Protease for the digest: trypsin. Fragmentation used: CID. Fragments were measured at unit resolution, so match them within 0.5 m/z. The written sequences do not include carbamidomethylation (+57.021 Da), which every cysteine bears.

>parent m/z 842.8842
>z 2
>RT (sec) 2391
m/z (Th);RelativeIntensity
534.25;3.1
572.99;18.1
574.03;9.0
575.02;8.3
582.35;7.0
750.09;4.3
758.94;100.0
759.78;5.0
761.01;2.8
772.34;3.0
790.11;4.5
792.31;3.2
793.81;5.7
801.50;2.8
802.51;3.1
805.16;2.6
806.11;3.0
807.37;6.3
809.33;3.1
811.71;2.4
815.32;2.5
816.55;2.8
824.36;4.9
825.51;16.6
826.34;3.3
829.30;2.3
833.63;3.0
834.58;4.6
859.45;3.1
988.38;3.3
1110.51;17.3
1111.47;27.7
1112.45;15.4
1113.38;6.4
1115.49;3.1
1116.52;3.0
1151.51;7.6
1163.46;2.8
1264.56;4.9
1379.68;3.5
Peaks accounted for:
772.34	y6+
859.45	y7+
988.38	y8+
1151.51	y9+
1264.56	y10+
1379.68	y11+
758.94	y12++
807.37	y13++
534.25	b5+
826.34	b7+
Sequence: APHDLYESYYNANK
Probability: 0.99
Other possibilities: none in contention
Chemical formula: C76H105N19O25; Calculated mass: 1683.7529 Da; Precursor mass error: +0.6 ppm; Share of listed intensity explained: 41%; Backbone bonds with an ion: 8 of 13; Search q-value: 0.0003; Residues whose order the peaks leave open: Y9-K14